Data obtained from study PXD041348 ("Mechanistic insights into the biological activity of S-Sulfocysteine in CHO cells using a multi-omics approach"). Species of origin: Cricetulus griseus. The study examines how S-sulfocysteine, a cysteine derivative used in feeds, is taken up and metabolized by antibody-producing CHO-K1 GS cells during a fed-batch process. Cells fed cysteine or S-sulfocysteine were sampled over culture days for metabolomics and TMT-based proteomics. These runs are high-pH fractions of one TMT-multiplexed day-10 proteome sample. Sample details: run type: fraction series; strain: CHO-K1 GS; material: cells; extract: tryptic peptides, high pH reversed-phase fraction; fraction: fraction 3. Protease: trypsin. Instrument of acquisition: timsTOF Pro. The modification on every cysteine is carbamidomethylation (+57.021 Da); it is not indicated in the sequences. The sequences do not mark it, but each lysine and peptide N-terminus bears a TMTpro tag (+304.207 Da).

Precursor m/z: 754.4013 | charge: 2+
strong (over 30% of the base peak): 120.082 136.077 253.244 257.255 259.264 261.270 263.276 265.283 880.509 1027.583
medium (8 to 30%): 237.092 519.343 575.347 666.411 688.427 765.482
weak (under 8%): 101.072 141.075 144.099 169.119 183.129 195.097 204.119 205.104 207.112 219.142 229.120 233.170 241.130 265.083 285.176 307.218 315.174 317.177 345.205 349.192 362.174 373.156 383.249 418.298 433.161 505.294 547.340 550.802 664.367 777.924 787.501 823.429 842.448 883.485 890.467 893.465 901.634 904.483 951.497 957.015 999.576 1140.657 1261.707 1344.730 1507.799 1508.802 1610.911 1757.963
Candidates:
1) ITFVDFIAYD: 0.50
2) ITFVDFLAYD: 0.50
Leucine and isoleucine cannot be told apart here.
Observed mass: 1506.788 Da
Ion assignments (best match):
* 120.082 = imm F
* 136.077 = imm Y
* 418.298 = b1
* 519.343 = b2
* 666.411 = b3
* 765.482 = b4
* 880.509 = b5
* 999.576 = a6
* 1027.583 = b6
* 1140.657 = b7
* 1507.799 = precursor
* 1508.802 = precursor M+1